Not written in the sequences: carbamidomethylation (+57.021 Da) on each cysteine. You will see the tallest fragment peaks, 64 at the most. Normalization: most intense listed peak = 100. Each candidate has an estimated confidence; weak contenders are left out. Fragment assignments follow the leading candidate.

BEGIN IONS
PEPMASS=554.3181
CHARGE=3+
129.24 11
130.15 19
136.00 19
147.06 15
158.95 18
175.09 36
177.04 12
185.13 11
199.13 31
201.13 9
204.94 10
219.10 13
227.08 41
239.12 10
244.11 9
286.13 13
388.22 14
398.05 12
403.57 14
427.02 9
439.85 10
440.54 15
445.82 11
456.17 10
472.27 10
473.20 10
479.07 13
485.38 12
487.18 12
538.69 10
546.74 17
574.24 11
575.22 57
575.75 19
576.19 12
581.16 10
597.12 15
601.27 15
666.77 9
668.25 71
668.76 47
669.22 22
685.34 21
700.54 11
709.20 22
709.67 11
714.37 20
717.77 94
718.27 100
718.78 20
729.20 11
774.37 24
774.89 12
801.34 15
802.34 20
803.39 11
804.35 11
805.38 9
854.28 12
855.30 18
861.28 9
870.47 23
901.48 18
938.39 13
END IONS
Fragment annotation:
- y1, 175.09
- y4, 487.18
- y6, 685.34
- y9++, 546.74
- y10++, 575.22
- y11++, 668.25
- y12++, 718.27
- y13++, 774.37
- b2, 227.08
- a2, 199.13
- imm. W, 158.95
Plausible peptides:
#1 LIVWGHNRPTAIQR | 0.99
Modified residues: none
Calculated mass: 1659.9321 Da
Precursor error: +0.2 ppm
Explained intensity: 34%
Backbone bonds with an ion: 8 of 13
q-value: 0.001
Protein: Biotin carboxylase (Tery_3707, Q10YA8)
Organism: Trichodesmium erythraeum
Observed mass: 1659.932 Da
Order not fixed by the main ion series: H6-R8, P9-T10, A11-Q13

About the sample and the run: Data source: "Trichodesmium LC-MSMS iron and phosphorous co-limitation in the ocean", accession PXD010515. The biological source of the sample is Trichodesmium erythraeum IMS101. The sample: strain: IMS101. The proteins underwent trypsin digestion. Instrument for these spectra: Orbitrap Fusion. Fragment masses are of low resolution, good to about 0.5 m/z.